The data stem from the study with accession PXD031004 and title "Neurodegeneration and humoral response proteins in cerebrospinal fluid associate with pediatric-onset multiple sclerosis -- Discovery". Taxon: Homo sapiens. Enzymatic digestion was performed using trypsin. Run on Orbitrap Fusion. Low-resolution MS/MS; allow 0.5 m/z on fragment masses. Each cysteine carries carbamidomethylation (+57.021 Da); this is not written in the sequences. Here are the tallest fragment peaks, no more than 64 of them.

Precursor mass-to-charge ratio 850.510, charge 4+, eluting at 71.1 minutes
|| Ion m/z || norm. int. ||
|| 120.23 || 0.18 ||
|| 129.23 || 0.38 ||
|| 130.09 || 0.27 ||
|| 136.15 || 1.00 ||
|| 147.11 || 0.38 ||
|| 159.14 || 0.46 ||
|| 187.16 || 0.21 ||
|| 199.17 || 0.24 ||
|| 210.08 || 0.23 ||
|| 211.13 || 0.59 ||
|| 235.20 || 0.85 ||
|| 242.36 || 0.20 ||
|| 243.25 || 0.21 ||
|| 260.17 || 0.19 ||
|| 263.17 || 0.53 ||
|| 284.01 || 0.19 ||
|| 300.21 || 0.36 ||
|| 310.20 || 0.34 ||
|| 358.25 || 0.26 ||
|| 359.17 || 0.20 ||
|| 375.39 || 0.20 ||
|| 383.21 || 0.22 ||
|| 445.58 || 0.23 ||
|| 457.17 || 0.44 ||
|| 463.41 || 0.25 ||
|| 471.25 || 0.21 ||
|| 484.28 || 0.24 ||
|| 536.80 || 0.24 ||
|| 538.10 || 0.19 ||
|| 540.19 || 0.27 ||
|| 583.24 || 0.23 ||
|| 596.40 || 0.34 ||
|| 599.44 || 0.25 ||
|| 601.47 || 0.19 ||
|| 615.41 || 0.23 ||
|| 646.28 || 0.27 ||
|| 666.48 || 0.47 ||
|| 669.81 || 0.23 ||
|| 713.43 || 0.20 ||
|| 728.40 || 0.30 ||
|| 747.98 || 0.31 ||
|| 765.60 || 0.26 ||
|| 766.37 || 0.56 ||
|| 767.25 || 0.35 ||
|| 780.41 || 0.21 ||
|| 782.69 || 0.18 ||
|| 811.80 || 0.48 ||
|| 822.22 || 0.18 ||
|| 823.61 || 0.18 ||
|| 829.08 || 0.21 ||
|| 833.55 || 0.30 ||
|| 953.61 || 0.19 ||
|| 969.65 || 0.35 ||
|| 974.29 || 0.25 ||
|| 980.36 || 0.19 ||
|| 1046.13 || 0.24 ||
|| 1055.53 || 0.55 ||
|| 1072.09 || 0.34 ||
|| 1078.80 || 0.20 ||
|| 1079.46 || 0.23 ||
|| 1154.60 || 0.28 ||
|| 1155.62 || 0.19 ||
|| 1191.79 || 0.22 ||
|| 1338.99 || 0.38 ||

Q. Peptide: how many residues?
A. Number of residues: 30.

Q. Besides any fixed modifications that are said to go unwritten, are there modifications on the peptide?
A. No reportable modification.

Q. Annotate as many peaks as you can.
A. {"y1": 147.11, "y5": 601.47, "y7": 811.80, "y9": 1072.09, "y9++": 536.80, "y12": 1338.99, "y19++": 1055.53, "b2": 263.17, "b4": 463.41, "b9": 1078.80, "b9++": 540.19, "b10": 1191.79, "b10++": 596.40, "b11++": 646.28, "y1-H2O": 129.23, "b7-H2O": 833.55, "a2": 235.20, "a7": 823.61, "imm(F)": 120.23, "imm(Y)": 136.15}

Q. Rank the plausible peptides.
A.
* YVLSPYKLNLVATPLFLKPGIPYPIKVQVK: confident